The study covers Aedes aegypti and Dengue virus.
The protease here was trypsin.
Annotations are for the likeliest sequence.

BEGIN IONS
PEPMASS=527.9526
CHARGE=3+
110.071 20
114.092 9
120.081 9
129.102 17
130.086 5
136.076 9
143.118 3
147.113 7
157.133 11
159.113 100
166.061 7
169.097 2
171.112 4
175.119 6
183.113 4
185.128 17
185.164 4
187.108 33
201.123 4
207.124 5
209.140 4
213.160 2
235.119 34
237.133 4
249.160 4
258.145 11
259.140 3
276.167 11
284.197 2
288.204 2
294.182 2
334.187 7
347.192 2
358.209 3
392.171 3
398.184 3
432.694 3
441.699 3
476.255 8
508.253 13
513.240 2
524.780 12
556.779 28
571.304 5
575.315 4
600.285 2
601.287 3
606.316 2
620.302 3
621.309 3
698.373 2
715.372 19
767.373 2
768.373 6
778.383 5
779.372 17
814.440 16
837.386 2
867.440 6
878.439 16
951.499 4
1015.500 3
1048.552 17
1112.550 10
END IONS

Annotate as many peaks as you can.
175.119 y_1, 276.167 y_2, 575.315 y_5, 779.372 y_7, 878.439 y_8, 1015.500 y_9, 508.253 y_9²⁺, 1112.550 y_10, 556.779 y_10²⁺, 606.316 y_11²⁺, 698.373 y_13²⁺, 187.108 b_2, 258.145 b_3, 259.140 y_2-NH3, 715.372 y_7-CH4SO, 814.440 y_8-CH4SO, 951.499 y_9-CH4SO, 476.255 y_9-CH4SO²⁺, 1048.552 y_10-CH4SO, 524.780 y_10-CH4SO²⁺, 169.097 b_2-H2O, 159.113 a_2, 143.118 int VA-CO, 157.133 int AL-CO, 171.112 int VA, 185.128 int AL, 185.164 int LV-CO, 207.124 int PH-CO, 209.140 int HV-CO, 213.160 int LV, 235.119 int PH, 237.133 int HV, 284.197 int VAL, 334.187 int VPH, 110.071 imm. H

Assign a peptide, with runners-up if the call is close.
1. SVALVPHVGM[Oxidation]GLETR (prob. 0.99)

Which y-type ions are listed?
y1, y2, y5, y7, y8, y9, y10, y11 and y13.

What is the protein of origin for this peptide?
Genome polyprotein (A0A1S6Q9R3, Dengue virus), residues 206 to 220; number of other genes with the same peptide: 248.